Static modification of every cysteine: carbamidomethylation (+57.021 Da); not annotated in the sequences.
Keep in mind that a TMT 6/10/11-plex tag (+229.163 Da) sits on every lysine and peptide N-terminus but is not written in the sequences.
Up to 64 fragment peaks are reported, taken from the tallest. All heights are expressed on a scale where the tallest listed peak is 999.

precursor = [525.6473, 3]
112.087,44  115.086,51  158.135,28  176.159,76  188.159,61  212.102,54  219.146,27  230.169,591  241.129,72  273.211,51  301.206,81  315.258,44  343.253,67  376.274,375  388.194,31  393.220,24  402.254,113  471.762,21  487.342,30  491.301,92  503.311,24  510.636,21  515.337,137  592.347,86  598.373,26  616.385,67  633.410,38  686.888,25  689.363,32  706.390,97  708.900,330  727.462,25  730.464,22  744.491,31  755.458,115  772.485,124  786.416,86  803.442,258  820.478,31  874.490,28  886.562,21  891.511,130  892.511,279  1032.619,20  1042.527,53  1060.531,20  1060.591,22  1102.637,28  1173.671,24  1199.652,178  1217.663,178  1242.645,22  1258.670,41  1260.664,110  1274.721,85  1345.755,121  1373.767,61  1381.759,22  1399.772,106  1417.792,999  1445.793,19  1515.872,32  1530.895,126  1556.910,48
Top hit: ATITRPNTDK (very high)
Elemental formula: C62[13C]8H121N17[15N]2O21 | Precursor mass error: +0.5 ppm | Intensity explained: 44% | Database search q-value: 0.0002 | Protein match: Calponin-homology (CH) domain-containing protein (NEMVEDRAFT_v1g239614, A7RNL3) | Measured neutral mass: 1573.920 Da
Fragment annotation: y1 +K (376.274); y2 +D (491.301); y3 +T (592.347); y4 +N (706.390); y5 +P (803.442); y7 +TR (1060.591); y8 +I (1173.671); y9 +T (1274.721); b1 +A (301.206); b2 +T (402.254); b3 +I (515.337); b4 +T (616.385); b5 +R (772.485); b9 (1199.652); y4-NH3 (689.363); y5-NH3 (786.416); y5-H2O++ (393.220); y6-NH3++ (471.762); b4-H2O (598.373); b5-NH3 (755.458); a1 (273.211); a3 (487.342); a5 (744.491); imm(R-NH3) (112.087); whole tag (230.169)

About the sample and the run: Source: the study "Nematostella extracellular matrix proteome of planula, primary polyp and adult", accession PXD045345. Species sampled: Nematostella vectensis. Sample conditions: material: decellularized mesoglea (extracellular matrix). Proteolysis: trypsin. The instrument used was Q Exactive.